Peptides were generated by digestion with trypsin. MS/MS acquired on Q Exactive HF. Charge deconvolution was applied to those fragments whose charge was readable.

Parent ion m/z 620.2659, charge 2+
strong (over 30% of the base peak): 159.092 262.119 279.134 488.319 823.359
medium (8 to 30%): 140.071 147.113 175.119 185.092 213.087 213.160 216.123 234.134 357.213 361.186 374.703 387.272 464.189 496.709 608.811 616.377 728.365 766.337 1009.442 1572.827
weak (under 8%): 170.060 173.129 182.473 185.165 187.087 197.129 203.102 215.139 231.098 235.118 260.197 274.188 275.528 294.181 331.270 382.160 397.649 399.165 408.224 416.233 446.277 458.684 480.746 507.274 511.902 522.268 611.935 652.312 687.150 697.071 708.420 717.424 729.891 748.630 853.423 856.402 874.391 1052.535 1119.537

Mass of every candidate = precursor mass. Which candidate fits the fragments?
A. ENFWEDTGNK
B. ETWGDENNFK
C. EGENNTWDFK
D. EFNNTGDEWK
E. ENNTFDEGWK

B
How many b and y ions match? 1 for A, 8 for B, 2 for C, 1 for D and 1 for E.

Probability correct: 0.99
Explained peaks: 147.113 -> y1 | 159.092 -> imm W | 203.102 -> a2 | 213.087 -> b2-H2O | 231.098 -> b2 | 262.119 -> int NF | 294.181 -> y2 | 399.165 -> b3-H2O | 408.224 -> y3 | 496.709 -> y8-NH3^2 | 522.268 -> y4 | 766.337 -> y6 | 823.359 -> y7 | 1009.442 -> y8